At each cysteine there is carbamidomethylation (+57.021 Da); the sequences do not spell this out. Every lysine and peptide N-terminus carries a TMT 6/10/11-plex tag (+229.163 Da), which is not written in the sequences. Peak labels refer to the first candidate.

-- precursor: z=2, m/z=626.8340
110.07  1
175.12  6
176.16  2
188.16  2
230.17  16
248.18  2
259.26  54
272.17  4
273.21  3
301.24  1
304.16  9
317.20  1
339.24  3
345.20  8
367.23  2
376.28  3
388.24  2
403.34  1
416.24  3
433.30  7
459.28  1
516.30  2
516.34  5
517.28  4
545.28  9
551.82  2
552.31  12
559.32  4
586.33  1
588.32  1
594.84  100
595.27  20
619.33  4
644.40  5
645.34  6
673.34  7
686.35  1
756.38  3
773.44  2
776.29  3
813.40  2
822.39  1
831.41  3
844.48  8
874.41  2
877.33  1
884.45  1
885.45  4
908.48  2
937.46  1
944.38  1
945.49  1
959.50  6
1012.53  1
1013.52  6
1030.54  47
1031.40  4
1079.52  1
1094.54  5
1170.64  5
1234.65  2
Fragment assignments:
376.28 → y1+ +K
433.30 → y2+ +G
908.48 → y6+
345.20 → b1+ +D
416.24 → b2+ +A
545.28 → b3+ +E
673.34 → b4+ +Q
516.34 → y3-CH4SO+
644.40 → y4-CH4SO+
773.44 → y5-CH4SO+
844.48 → y6-CH4SO+
756.38 → b5-CH4SO+
813.40 → b6-CH4SO+
317.20 → a1+
388.24 → a2+
517.28 → a3+
645.34 → a4+
594.84 → prec-CH4SO++
230.17 → tag ion
Best match: DAEQM(ox)GK, probability 90%
PTMs: oxidation on M5; Calculated mass: 1251.6535 Da; Bonds covered: 6 of 6; Protein match: Protein translocase subunit SecA (secA, P28366); Protein's organism: Bacillus subtilis; Neutral mass: 1251.653 Da

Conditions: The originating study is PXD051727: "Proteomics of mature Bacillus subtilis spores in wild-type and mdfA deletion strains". Organism(s): Bacillus subtilis PY79. Protein cleavage by trypsin. Mass spectrometer used: Orbitrap Fusion.